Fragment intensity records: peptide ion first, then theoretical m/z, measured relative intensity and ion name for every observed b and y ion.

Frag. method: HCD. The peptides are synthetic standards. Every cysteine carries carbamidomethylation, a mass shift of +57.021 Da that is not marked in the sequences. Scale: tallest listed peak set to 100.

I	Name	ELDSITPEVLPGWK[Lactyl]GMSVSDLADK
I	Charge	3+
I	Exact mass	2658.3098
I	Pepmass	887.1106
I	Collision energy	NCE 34
{147.113, 30} "y1+"
{243.134, 16} "b2+"
{262.140, 21} "y2+"
{333.177, 22} "y3+"
{358.161, 9} "b3+"
{445.193, 11} "b4+"
{446.261, 32} "y4+"
{558.277, 9} "b5+"
{561.288, 11} "y5+"
{648.320, 36} "y6+"
{659.325, 20} "b6+"
{704.842, 8} "y12++"
{747.388, 16} "y7+"
{781.880, 68} "y14++"
{834.420, 37} "y8+"
{838.422, 14} "y15++"
{887.956, 7} "y16++"
{965.461, 11} "y9+"
{984.488, 18} "b9+"
{1022.482, 100} "y10+"
{1097.573, 9} "b10+"
{1222.598, 39} "y11+"
{1465.699, 12} "y13+"
{1562.752, 50} "y14+"
//

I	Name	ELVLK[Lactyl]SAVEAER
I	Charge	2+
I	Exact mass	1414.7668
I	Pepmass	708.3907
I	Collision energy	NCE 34
{175.119, 23} "y1+"
{243.134, 46} "b2+"
{304.162, 3} "y2+"
{342.202, 21} "b3+"
{375.199, 11} "y3+"
{381.193, 1} "y7++"
{455.286, 3} "b4+"
{481.251, 5} "y8++"
{504.241, 12} "y4+"
{537.793, 3} "y9++"
{603.310, 12} "y5+"
{655.403, 1} "b5+"
{674.347, 21} "y6+"
{761.379, 100} "y7+"
{961.495, 66} "y8+"
{1074.579, 55} "y9+"
{1173.647, 14} "y10+"
//

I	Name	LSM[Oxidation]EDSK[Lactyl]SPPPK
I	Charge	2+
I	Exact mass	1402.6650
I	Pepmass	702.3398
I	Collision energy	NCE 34
{147.113, 46} "y1+"
{201.123, 26} "b2+"
{244.166, 23} "y2+"
{341.218, 43} "y3+"
{438.271, 100} "y4+"
{525.303, 19} "y5+"
{812.451, 29} "y7+"
{1056.521, 42} "y9+"
//

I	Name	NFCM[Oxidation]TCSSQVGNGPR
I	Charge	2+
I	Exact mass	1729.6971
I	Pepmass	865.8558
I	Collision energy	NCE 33
{175.119, 42} "y1+"
{262.119, 20} "b2+"
{272.172, 15} "y2+"
{329.193, 33} "y3+"
{443.236, 12} "y4+"
{500.258, 100} "y5+"
{599.326, 42} "y6+"
{727.385, 34} "y7+"
{814.417, 53} "y8+"
{901.449, 91} "y9+"
//

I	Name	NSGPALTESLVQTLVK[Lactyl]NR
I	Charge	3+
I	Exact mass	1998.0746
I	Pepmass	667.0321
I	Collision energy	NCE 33
{175.119, 100} "y1+"
{202.082, 44} "b2+"
{259.104, 33} "b3+"
{289.162, 17} "y2+"
{427.194, 7} "b5+"
{489.278, 51} "y3+"
{540.278, 14} "b6+"
{588.346, 95} "y4+"
{701.430, 37} "y5+"
{802.478, 71} "y6+"
{857.400, 8} "b9+"
{930.537, 72} "y7+"
{970.484, 14} "b10+"
{1029.605, 19} "y8+"
{1069.552, 7} "b11+"
{1229.721, 7} "y10+"
//

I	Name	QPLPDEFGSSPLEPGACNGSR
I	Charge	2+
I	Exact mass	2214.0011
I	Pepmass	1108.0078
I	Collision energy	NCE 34
{175.119, 36} "y1+"
{818.357, 100} "y8+"
{1157.537, 30} "y11+"
{1388.622, 37} "y14+"
//

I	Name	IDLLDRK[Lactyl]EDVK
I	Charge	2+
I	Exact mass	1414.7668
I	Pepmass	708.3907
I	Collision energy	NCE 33
{147.113, 32} "y1+"
{229.118, 14} "b2+"
{246.181, 54} "y2+"
{342.202, 10} "b3+"
{361.208, 4} "y3+"
{423.738, 2} "y6++"
{455.286, 1} "b4+"
{490.251, 1} "y4+"
{537.793, 1} "y8++"
{570.313, 1} "b5+"
{585.804, 4} "b9++"
{594.335, 26} "y9++"
{651.849, 9} "y10++"
{690.367, 2} "y5+"
{726.414, 3} "b6+"
{846.468, 8} "y6+"
{926.531, 2} "b7+"
{961.495, 10} "y7+"
{1055.573, 8} "b8+"
{1074.579, 9} "y8+"
{1170.600, 100} "b9+"
{1187.663, 5} "y9+"
{1269.668, 16} "b10+"
{1302.690, 6} "y10+"
//